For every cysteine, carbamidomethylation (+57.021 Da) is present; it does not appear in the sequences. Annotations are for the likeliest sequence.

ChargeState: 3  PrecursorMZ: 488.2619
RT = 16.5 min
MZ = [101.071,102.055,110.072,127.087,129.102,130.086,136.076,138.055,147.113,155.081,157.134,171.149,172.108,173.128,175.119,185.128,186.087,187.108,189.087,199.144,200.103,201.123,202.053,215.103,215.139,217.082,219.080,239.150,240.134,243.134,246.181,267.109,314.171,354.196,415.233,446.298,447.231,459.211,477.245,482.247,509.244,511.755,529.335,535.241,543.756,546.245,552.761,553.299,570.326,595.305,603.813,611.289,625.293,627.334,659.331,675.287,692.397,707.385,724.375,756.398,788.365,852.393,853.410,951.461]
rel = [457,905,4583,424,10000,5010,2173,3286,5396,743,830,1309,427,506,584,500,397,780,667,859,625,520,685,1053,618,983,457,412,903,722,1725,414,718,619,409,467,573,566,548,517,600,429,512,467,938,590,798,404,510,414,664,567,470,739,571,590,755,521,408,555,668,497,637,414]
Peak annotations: 101.071: imm Q | 102.055: imm E | 110.072: imm H | 129.102: y1-H2O | 130.086: y1-NH3 | 136.076: imm Y | 147.113: y1 | 157.134: int. AL-CO | 172.108: int. QA-CO | 173.128: int. SI-CO | 185.128: int. AL | 200.103: int. QA | 201.123: int. SI | 215.139: y4-NH3++ | 239.150: b2-H2O | 240.134: b2-NH3 | 243.134: int. LE | 246.181: y2 | 267.109: int. EH | 314.171: int. ALE | 354.196: b6++ | 415.233: y7-CH4SO++ | 446.298: y4 | 447.231: y7++ | 509.244: b8++ | 511.755: y8++ | 529.335: y5-CH4SO | 543.756: b9-H2O++ | 552.761: b9++ | 553.299: b5-NH3 | 570.326: b5 | 595.305: y10-NH3++ | 603.813: y10++ | 659.331: y11-NH3++ | 692.397: y6-CH4SO | 707.385: b6 | 756.398: y6
Candidate: KQALEHYM[Oxidation]SIVK
Confidence: 99%
Mods: oxidation on M8; Calculated mass: 1461.7650 Da; Mass error: -0.8 ppm; Explained intensity: 70%; Protein: Pyruvate carboxyltransferase (Cthe_3157, A3DK73); Species: Acetivibrio thermocellus; Observed mass: 1461.764 Da; Residues the ladder does not order: K1-Q2, A3-L4, Y7-M8

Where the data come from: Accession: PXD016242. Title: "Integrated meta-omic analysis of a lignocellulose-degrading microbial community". The sample: organism: SEM1b microbial consortium (Ruminiclostridium thermocellum, Coprothermobacter proteolyticus, Methanothermobacter thermautotrophicus and others); material: cells from culture; medium: spruce cellulose medium; time: 23 h. Peptides were generated by digestion with trypsin. Fragmentation: HCD; instrument: Q Exactive.